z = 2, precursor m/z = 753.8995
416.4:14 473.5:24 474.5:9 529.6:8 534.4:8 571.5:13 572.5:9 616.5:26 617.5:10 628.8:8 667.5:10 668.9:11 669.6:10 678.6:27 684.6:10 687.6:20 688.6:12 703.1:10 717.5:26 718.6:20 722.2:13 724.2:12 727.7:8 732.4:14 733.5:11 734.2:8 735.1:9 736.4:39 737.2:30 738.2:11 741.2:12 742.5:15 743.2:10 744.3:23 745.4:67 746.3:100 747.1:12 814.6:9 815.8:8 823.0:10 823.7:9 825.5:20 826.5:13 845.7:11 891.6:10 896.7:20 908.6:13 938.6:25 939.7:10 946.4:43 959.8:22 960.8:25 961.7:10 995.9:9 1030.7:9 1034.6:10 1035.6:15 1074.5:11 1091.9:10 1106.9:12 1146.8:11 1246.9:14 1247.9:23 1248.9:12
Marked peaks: p-18^2 (745.4), y5 (616.5), y6 (717.5), y8 (959.8), y3 (416.4), b10-17 (1074.5), y7 (845.7), y5+i (617.5), b8 (891.6), y4 (529.6)
Candidates:
- LGETFNQTSIQLR: very strong, 99%
Modified residues: none
Calculated monoisotopic mass: 1505.7838 Da
Precursor error: +0.4 ppm
Explained intensity: 19%
Cleavages seen: 6 of 12

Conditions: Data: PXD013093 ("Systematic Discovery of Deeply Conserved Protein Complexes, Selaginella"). Organism: Selaginella moellendorffii. Sample conditions: run type: fraction series; material: green tissue; extract: native protein extract, size exclusion chromatography; fraction: SEC fraction 12. enzyme=trypsin. The instrument used was Orbitrap Fusion Lumos. Fragment m/z values are accurate only to about 0.5.